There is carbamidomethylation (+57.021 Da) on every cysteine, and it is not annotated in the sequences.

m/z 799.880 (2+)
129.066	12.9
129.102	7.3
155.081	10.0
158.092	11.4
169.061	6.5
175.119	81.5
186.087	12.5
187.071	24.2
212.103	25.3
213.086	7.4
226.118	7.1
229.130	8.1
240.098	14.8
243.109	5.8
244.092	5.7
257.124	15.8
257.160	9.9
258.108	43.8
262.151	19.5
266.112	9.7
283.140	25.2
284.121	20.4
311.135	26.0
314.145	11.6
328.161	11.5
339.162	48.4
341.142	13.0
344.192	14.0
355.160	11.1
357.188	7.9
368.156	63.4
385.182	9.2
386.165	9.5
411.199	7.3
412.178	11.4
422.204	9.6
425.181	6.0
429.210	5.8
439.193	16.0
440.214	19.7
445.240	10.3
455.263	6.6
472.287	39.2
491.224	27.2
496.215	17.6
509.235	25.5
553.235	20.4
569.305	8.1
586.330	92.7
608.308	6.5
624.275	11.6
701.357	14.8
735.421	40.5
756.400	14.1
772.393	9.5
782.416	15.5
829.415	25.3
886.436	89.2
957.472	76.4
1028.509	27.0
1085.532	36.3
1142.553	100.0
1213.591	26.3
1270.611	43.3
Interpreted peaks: 175.119 [y1 +R] | 262.151 [y2 +S] | 472.287 [y4 +PI] | 586.330 [y5 +N] | 701.357 [y6 +D] | 772.393 [y7 +A] | 829.415 [y8 +G] | 886.436 [y9 +G] | 957.472 [y10 +A] | 1028.509 [y11 +A] | 1085.532 [y12 +G] | 1142.553 [y13 +G] | 1213.591 [y14 +A] | 1270.611 [y15 +G] | 187.071 [b2 +EG] | 258.108 [b3 +A] | 386.165 [b5 +AG] | 158.092 [y1-17] | 455.263 [y4-17] | 569.305 [y5-17] | 169.061 [b2-18] | 240.098 [b3-18] | 311.135 [b4-18] | 368.156 [b5-18] | 439.193 [b6-18] | 496.215 [b7-18] | 553.235 [b8-18] | 624.275 [b9-18] | 129.066 [internal GA] | 186.087 [internal GAG] | 212.103 [internal NP] | 243.109 [internal GAGG] | 244.092 [internal GAD] | 257.124 [internal GAAG] | 440.214 [internal DNPI]
Proposed peptide: EGAAGAGGAAGGADNPISR - 99%
Elemental formula: C63H103N23O26
Calculated mass: 1597.7445 Da
Bonds covered: 16 of 18
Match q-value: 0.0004
Observed mass: 1597.745 Da
Residues whose order the peaks leave open: E1-G2, P16-I17

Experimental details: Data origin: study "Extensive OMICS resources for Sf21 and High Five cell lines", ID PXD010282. Organisms in this study: Spodoptera frugiperda and Trichoplusia ni. Sample details: strain: Sf21; material: cells; extract: tryptic peptides, high pH reversed-phase prefractionated; method: MaxQuant Andromeda peak list, HCD FTMS. The peptides result from digestion with trypsin. The software merged each recognised isotope cluster into one peak at charge 1.